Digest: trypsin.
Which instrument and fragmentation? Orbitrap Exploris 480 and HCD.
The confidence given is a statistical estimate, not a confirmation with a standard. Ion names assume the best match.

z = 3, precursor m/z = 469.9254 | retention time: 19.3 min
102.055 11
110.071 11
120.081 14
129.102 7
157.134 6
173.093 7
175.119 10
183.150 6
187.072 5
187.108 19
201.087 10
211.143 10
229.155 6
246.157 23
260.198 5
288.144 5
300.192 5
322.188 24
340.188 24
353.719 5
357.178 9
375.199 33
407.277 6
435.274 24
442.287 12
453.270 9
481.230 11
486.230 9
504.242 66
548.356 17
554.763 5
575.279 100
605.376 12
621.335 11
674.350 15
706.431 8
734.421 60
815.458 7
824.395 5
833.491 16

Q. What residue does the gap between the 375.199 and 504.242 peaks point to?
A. A residue mass of 129.043, that of glutamate (E), matches the observed gap of 129.043.

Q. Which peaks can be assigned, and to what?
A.
  102.055 immonium E
  110.071 immonium H
  157.134 a2
  173.093 internal AE-CO
  175.119 y1
  187.072 internal GE
  201.087 internal AE
  246.157 y2
  288.144 y5++
  322.188 b3
  357.178 internal GEVA
  375.199 y3
  407.277 a4
  435.274 b4
  486.230 y4-H2O
  504.242 y4
  548.356 b5
  575.279 y5
  605.376 b6
  674.350 y6
  734.421 b7
  833.491 b8

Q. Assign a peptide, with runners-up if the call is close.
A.
  LAHLIGEVAEEAR (99%)

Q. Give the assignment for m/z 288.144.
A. m/z 288.144 is assigned as y5++, that is, the last 5 residues (AEEAR), charge 2+.

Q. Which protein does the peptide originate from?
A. Methyl-accepting chemotaxis protein (SAMN02745219_00167, A0A1M6AJZ8, Desulfofundulus thermosubterraneus), residues 21 to 33.